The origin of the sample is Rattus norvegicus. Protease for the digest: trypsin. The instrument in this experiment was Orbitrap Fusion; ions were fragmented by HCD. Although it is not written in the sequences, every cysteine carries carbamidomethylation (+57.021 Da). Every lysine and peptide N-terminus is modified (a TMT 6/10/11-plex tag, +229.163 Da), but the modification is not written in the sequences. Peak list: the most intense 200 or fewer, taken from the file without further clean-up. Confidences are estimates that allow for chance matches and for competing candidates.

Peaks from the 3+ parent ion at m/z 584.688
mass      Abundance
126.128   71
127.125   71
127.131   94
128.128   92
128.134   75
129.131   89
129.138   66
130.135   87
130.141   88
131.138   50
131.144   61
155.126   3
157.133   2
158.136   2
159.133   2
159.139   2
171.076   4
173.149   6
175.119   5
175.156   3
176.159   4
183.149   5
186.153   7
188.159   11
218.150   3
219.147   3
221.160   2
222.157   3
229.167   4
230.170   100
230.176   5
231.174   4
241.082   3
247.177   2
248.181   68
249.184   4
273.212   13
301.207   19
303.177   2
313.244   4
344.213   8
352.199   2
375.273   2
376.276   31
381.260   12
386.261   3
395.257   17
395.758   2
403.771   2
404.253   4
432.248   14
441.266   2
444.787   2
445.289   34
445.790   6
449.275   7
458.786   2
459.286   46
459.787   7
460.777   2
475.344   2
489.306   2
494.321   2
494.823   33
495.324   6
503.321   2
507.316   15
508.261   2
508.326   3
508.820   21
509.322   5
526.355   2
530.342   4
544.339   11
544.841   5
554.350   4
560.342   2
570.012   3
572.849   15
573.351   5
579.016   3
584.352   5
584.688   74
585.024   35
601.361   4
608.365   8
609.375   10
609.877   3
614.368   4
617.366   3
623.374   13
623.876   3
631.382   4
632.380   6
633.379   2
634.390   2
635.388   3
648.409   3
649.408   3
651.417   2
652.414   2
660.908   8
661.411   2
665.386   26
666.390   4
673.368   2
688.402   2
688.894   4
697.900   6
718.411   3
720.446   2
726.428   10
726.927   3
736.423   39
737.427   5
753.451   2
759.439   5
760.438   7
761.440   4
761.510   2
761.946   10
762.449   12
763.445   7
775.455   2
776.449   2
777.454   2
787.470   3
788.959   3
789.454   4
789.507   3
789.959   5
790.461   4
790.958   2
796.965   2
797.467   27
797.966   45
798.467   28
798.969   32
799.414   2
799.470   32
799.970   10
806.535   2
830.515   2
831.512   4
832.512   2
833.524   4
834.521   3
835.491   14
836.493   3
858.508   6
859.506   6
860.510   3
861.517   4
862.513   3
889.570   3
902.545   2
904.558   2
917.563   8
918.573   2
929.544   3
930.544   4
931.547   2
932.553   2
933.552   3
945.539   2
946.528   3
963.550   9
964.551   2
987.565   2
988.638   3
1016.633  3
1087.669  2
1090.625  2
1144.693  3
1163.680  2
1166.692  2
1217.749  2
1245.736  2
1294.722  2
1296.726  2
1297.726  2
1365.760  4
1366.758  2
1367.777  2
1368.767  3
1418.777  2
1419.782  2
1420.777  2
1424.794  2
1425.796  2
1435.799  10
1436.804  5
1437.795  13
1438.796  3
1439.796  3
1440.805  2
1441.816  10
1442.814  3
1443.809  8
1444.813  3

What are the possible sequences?
AMKQVAGTMK (99%)

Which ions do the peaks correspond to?
reporter ion = 126.128, reporter ion = 127.125, reporter ion = 127.131, reporter ion = 128.128, reporter ion = 128.134, reporter ion = 129.131, reporter ion = 129.138, reporter ion = 130.135, reporter ion = 130.141, reporter ion = 131.138, reporter ion = 131.144, whole tag = 230.170, whole tag+i = 231.174, a(1) = 273.212, b(1) = 301.207, y(1) = 376.276, b(3)^2 = 395.257, b(3)^2+i = 395.758, a(2) = 404.253, b(2) = 432.248, b(4)^2 = 459.286, b(4)^2+i = 459.787, y(2)-H2O = 489.306, y(2) = 507.316, b(5)^2 = 508.820, b(5)^2+i = 509.322, b(6)^2 = 544.339, b(6)^2+i = 544.841, b(7)^2 = 572.849, b(7)^2+i = 573.351, p-NH3^3 = 579.016, p^3 = 584.688, p^3+i = 585.024, y(3) = 608.365, b(8)-H2O^2 = 614.368, int MKQ = 617.366, b(8)^2 = 623.374, b(8)^2+i = 623.876, y(8)^2 = 660.908, y(8)^2+i = 661.411, y(4) = 665.386, y(4)+i = 666.390, b(9)^2 = 688.894, y(5)-H2O = 718.411, y(9)^2 = 726.428, y(9)^2+i = 726.927, y(5) = 736.423, y(5)+i = 737.427, a(3) = 761.510, b(3) = 789.507, y(6) = 835.491, y(6)+i = 836.493, a(4) = 889.570, b(4) = 917.563, b(4)+i = 918.573, y(7)-H2O = 945.539, y(7)-NH3 = 946.528, y(7) = 963.550, y(7)+i = 964.551, a(5) = 988.638, b(5) = 1016.633, b(6) = 1087.669, b(7) = 1144.693, a(8) = 1217.749, b(8) = 1245.736

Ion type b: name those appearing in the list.
b1, b2, b3, b4, b5, b6, b7, b8 and b9.

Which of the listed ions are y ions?
y1, y2, y3, y4, y5, y6, y7, y8 and y9.